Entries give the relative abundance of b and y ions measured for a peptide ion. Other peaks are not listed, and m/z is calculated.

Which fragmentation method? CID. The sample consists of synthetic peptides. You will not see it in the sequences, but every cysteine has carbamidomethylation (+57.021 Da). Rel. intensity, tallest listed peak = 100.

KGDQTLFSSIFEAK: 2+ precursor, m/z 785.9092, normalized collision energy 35
    301.151 (22) (b3)
    347.193 (12) (y3)
    391.208 (1) (y7^2)
    395.708 (2) (b7^2)
    429.209 (6) (b4)
    439.224 (1) (b8^2)
    464.742 (6) (y8^2)
    494.261 (39) (y4)
    521.284 (3) (y9^2)
    530.257 (13) (b5)
    539.282 (3) (b10^2)
    571.808 (1) (y10^2)
    607.345 (14) (y5)
    612.817 (1) (b11^2)
    643.341 (31) (b6)
    677.338 (5) (b12^2)
    693.351 (4) (y12^2)
    694.377 (27) (y6)
    712.856 (3) (b13^2)
    721.862 (4) (y13^2)
    781.409 (2) (y7)
    790.409 (7) (b7)
    877.441 (15) (b8)
    928.477 (100) (y8)
    964.473 (16) (b9)
    1041.562 (44) (y9)
    1077.557 (56) (b10)
    1142.609 (35) (y10)
    1224.626 (26) (b11)
    1270.668 (40) (y11)
    1353.668 (88) (b12)
    1385.695 (13) (y12)
    1424.706 (40) (b13)
    1442.716 (56) (y13)

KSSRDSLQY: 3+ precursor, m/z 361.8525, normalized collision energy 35
    152.087 (1) (b3^2)
    182.081 (16) (y1)
    216.134 (1) (b2)
    230.137 (1) (b4^2)
    287.651 (1) (b5^2)
    303.166 (1) (b3)
    310.140 (1) (y2)
    331.167 (1) (b6^2)
    387.709 (18) (b7^2)
    391.196 (1) (y6^2)
    423.224 (1) (y3)
    434.712 (1) (y7^2)
    451.738 (100) (b8^2)
    478.228 (1) (y8^2)
    510.256 (1) (y4)
    574.294 (1) (b5)
    625.283 (1) (y5)
    661.326 (1) (b6)
    774.410 (1) (b7)

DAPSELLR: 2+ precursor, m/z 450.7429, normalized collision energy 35
    175.119 (11) (y1)
    187.071 (30) (b2)
    265.668 (1) (y4^2)
    284.124 (4) (b3)
    288.203 (16) (y2)
    371.156 (3) (b4)
    393.229 (8) (y7^2)
    401.287 (15) (y3)
    500.199 (5) (b5)
    530.330 (9) (y4)
    613.283 (8) (b6)
    617.362 (24) (y5)
    714.414 (100) (y6)
    726.367 (10) (b7)
    785.452 (1) (y7)

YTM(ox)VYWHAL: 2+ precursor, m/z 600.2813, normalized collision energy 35
    203.139 (3) (y2)
    265.118 (13) (b2)
    340.198 (21) (y3)
    345.174 (1) (y5^2)
    412.154 (27) (b3)
    468.226 (51) (y7^2)
    499.215 (24) (b7^2)
    511.222 (41) (b4)
    518.750 (20) (y8^2)
    526.277 (68) (y4)
    534.734 (100) (b8^2)
    674.285 (43) (b5)
    689.341 (81) (y5)
    788.409 (43) (y6)
    860.365 (11) (b6)
    935.444 (55) (y7)
    997.424 (8) (b7)
    1036.492 (3) (y8)
    1068.461 (4) (b8)

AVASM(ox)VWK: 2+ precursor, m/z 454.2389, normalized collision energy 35
    147.113 (3) (y1)
    171.113 (21) (b2)
    242.150 (4) (b3)
    290.152 (1) (y4^2)
    329.182 (1) (b4)
    333.192 (8) (y2)
    369.186 (13) (y6^2)
    418.720 (3) (y7^2)
    432.261 (2) (y3)
    476.217 (2) (b5)
    575.286 (5) (b6)
    579.296 (2) (y4)
    666.328 (13) (y5)
    737.365 (100) (y6)
    761.365 (10) (b7)
    836.433 (1) (y7)

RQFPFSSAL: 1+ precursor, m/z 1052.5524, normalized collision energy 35
    432.235 (10) (b3)
    524.271 (3) (y5)
    529.288 (3) (b4)
    621.324 (92) (y6)
    676.357 (12) (b5)
    763.389 (15) (b6)
    768.393 (45) (y7)
    850.421 (35) (b7)
    896.451 (10) (y8)
    921.458 (100) (b8)

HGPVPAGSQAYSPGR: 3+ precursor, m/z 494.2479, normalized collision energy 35
    165.100 (1) (y3^2)
    175.119 (4) (y1)
    195.088 (1) (b2)
    196.108 (1) (b4^2)
    208.616 (1) (y4^2)
    232.140 (1) (y2)
    280.153 (2) (b6^2)
    290.148 (7) (y5^2)
    308.664 (4) (b7^2)
    325.666 (7) (y6^2)
    329.193 (14) (y3)
    352.180 (12) (b8^2)
    389.696 (7) (y7^2)
    391.209 (19) (b4)
    416.209 (57) (b9^2)
    416.225 (57) (y4)
    433.212 (8) (y8^2)
    451.728 (100) (b10^2)
    461.723 (6) (y9^2)
    488.262 (42) (b5)
    533.259 (48) (b11^2)
    545.767 (7) (y11^2)
    559.299 (4) (b6)
    576.775 (30) (b12^2)
    579.289 (45) (y5)
    595.302 (1) (y12^2)
    616.320 (8) (b7)
    643.828 (1) (y13^2)
    650.326 (26) (y6)
    672.339 (1) (y14^2)
    703.352 (6) (b8)
    778.384 (2) (y7)
    831.411 (6) (b9)
    902.448 (6) (b10)
    1065.511 (1) (b11)

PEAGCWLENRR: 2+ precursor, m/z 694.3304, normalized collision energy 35
    227.103 (3) (b2)
    298.140 (3) (b3)
    331.220 (1) (y2)
    344.198 (1) (y5^2)
    355.161 (1) (b4)
    445.263 (11) (y3)
    515.192 (3) (b5)
    517.253 (2) (y7^2)
    545.764 (3) (y8^2)
    574.306 (1) (y4)
    581.283 (100) (y9^2)
    607.275 (2) (b10^2)
    645.804 (2) (y10^2)
    687.390 (2) (y5)
    701.271 (1) (b6)
    814.355 (4) (b7)
    873.469 (1) (y6)
    943.398 (8) (b8)
    1057.441 (1) (b9)
    1090.521 (1) (y8)
    1161.558 (1) (y9)
    1213.542 (7) (b10)

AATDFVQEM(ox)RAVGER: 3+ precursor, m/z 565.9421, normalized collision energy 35
    175.119 (1) (y1)
    181.095 (1) (y3^2)
    230.629 (1) (y4^2)
    244.129 (3) (b3)
    266.148 (1) (y5^2)
    304.162 (1) (y2)
    344.198 (3) (y6^2)
    359.156 (3) (b4)
    361.183 (9) (y3)
    417.716 (12) (y7^2)
    460.251 (5) (y4)
    482.237 (13) (y8^2)
    506.225 (10) (b5)
    531.289 (3) (y5)
    546.267 (38) (y9^2)
    583.269 (4) (b10^2)
    595.801 (48) (y10^2)
    605.293 (4) (b6)
    618.788 (4) (b11^2)
    668.322 (6) (b12^2)
    669.335 (53) (y11^2)
    687.390 (1) (y6)
    726.849 (39) (y12^2)
    733.352 (3) (b7)
    761.354 (1) (b14^2)
    777.372 (100) (y13^2)
    812.891 (4) (y14^2)
    834.425 (1) (y7)
    862.394 (1) (b8)
    1009.430 (1) (b9)
    1236.568 (1) (b11)

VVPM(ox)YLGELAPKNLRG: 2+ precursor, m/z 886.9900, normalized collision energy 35
    296.197 (1) (b3)
    345.224 (1) (y3)
    443.232 (1) (b4)
    459.267 (1) (y4)
    499.293 (1) (y9^2)
    584.346 (1) (y11^2)
    587.362 (1) (y5)
    606.296 (1) (b5)
    665.878 (1) (y12^2)
    684.415 (17) (y6)
    719.380 (2) (b6)
    739.395 (1) (y13^2)
    755.452 (24) (y7)
    771.423 (1) (b14^2)
    776.401 (1) (b7)
    787.922 (100) (y14^2)
    837.456 (2) (y15^2)
    849.474 (2) (b15^2)
    868.536 (3) (y8)
    905.444 (1) (b8)
    997.579 (1) (y9)
    1018.528 (2) (b9)
    1054.600 (6) (y10)
    1089.565 (4) (b10)
    1167.684 (2) (y11)
    1186.618 (1) (b11)
    1314.713 (1) (b12)
    1330.748 (2) (y12)
    1428.755 (1) (b13)
    1477.783 (1) (y13)
    1541.840 (1) (b14)
    1574.836 (1) (y14)

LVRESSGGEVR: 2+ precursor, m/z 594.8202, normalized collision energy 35
    175.119 (5) (y1)
    213.160 (2) (b2)
    259.140 (1) (y5^2)
    274.187 (56) (y2)
    293.171 (1) (b5^2)
    346.172 (1) (y7^2)
    365.198 (1) (b7^2)
    369.261 (5) (b3)
    403.230 (1) (y3)
    410.693 (1) (y8^2)
    458.230 (2) (b9^2)
    460.251 (1) (y4)
    488.744 (5) (y9^2)
    498.303 (4) (b4)
    507.764 (1) (b10^2)
    517.273 (4) (y5)
    538.278 (2) (y10^2)
    585.336 (23) (b5)
    604.305 (4) (y6)
    672.367 (2) (b6)
    691.337 (11) (y7)
    729.389 (2) (b7)
    786.410 (6) (b8)
    820.380 (16) (y8)
    915.453 (100) (b9)
    976.481 (1) (y9)
    1014.521 (12) (b10)
    1075.549 (1) (y10)